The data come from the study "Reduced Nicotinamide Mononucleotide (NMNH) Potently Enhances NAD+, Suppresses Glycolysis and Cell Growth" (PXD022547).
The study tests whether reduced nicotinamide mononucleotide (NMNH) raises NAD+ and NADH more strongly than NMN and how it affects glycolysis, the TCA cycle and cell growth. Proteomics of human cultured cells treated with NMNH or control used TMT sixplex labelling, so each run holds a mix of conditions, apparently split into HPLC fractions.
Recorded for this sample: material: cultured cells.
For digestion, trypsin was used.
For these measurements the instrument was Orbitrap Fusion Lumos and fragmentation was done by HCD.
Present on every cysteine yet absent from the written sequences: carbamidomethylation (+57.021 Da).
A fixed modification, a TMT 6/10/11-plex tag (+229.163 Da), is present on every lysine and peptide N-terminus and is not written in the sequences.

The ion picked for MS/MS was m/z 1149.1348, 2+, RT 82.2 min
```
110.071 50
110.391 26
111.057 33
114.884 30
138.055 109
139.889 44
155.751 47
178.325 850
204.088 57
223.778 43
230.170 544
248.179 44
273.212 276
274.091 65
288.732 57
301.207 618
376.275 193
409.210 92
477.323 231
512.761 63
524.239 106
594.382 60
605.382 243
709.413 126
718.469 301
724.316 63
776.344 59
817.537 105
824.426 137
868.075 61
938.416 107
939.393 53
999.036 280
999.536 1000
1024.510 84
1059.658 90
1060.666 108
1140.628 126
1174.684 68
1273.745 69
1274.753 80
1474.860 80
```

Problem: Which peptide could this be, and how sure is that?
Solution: {"APPVDDAEVDELVLQTK": "99%"}

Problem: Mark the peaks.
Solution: 301.207: b1 | 230.170: intact tag | 718.469: y4 | 999.036: y16^2 | 273.212: a1 | 605.382: y3 | 477.323: y2 | 376.275: y1 | 824.426: b6 | 1140.628: prec-NH3^2 | 709.413: b5 | 1060.666: y7+i | 817.537: y5 | 409.210: int. PPVD | 1059.658: y7 | 1024.510: b8 | 1274.753: y9+i | 1273.745: y9 | 1174.684: y8 | 594.382: b4

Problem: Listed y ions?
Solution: y1, y2, y3, y4, y5, y7, y8, y9 and y16.

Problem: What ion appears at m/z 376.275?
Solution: m/z 376.275 is due to y1, that is, the last residue (K), charge 1+.

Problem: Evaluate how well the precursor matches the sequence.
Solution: m/z calculated: 1149.1357. Resulting error: -0.8 ppm.

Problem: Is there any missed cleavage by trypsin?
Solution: Zero.